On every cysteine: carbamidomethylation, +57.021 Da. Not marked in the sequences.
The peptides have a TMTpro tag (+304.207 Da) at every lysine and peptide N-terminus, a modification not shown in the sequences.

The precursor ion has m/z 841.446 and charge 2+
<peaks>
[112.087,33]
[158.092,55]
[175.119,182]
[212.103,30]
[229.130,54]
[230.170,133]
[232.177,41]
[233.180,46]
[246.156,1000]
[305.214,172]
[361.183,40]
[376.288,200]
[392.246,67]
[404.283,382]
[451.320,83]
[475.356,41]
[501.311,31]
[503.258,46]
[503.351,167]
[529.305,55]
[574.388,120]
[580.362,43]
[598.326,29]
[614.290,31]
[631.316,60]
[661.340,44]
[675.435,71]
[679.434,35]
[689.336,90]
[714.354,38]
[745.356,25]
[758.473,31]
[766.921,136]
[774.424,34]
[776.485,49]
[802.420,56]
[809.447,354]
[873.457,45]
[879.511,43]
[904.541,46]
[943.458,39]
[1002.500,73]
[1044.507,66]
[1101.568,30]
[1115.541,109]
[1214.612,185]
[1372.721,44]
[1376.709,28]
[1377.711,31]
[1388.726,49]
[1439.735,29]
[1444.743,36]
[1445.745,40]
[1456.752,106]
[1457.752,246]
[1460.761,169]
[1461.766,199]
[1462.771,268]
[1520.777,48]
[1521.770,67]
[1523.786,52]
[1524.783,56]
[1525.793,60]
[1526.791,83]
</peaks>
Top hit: VVATTQM(+15.99)QAADAR - secure
Mods: oxidation on M7; Elemental formula: C63[13C]7H121N19[15N]2O24S; Calculated monoisotopic mass: 1680.8790 Da; Explained intensity: 56%; Measured neutral mass: 1680.877 Da
Fragment matches:
mz,ion
112.087,imm. R-17
158.092,y1-17
175.119,y1
229.130,y2-17
246.156,y2
305.214,whole tag
361.183,y3
376.288,a1
404.283,b1
475.356,a2
503.258,y5
503.351,b2
574.388,b3
614.290,y6-17
631.316,y6
675.435,b4
714.354,y7-64
758.473,b5-18
776.485,b5
809.447,parent-64(2+)
904.541,b6
943.458,y9-64
1044.507,y10-64
1115.541,y11-64
1214.612,y12-64
Probably mixed in: SHCIAEVEK [z=2] - y1 451.320, b2 529.305, y2 580.362, y3 679.434, b3 689.336, b4 802.420, b5 873.457, y5 879.511, b6 1002.500, b7 1101.568

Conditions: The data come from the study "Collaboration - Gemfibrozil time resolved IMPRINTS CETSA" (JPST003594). Taxon: Homo sapiens. The sample: strain: PC3; fraction: 7. Proteins were proteolysed with trypsin. Acquisition details: instrument Q Exactive, fragmentation HCD.